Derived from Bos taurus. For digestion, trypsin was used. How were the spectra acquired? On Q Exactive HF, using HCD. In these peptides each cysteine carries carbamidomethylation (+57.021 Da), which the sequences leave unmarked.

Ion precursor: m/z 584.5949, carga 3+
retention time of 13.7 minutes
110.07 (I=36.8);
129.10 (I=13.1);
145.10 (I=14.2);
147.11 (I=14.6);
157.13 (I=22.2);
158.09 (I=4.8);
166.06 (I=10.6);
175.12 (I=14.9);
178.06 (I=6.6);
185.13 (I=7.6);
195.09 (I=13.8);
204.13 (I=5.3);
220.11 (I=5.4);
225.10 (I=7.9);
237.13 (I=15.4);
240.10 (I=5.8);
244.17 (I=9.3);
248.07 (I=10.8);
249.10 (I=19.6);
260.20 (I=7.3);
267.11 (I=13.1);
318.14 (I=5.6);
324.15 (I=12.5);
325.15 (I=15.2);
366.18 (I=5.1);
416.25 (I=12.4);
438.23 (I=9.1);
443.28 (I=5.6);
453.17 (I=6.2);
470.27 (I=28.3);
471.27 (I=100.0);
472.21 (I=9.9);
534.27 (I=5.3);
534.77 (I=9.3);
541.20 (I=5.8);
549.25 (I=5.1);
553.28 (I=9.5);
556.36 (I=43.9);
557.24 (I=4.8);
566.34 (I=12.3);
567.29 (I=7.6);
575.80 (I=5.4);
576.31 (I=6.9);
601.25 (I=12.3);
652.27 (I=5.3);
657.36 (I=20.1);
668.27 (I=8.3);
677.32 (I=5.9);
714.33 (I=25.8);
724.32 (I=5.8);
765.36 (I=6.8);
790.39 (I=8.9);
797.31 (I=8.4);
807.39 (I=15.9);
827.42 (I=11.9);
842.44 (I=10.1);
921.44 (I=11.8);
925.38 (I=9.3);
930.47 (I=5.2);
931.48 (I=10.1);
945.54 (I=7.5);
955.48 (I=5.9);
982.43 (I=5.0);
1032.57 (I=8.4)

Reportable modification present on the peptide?
No modifications to list.

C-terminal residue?
R = arginine.

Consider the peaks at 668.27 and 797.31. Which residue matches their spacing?
The gap comes to 129.04. The residue that fits is glutamate (E), residue mass 129.04.

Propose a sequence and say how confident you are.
{"HEGESQEQILEHCR": "very high, 99%"}

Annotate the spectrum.
175.12 (y1), 472.21 (y3), 601.25 (y4), 714.33 (y5), 827.42 (y6), 955.48 (y7), 267.11 (b2), 453.17 (b4), 668.27 (b6), 797.31 (b7), 158.09 (y1-NH3), 249.10 (b2-H2O), 110.07 (imm. H)

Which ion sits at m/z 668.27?
Peak at m/z 668.27, assigned b6: the first 6 residues (HEGESQ), charge 1+.

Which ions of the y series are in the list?
y1, y3, y4, y5, y6 and y7.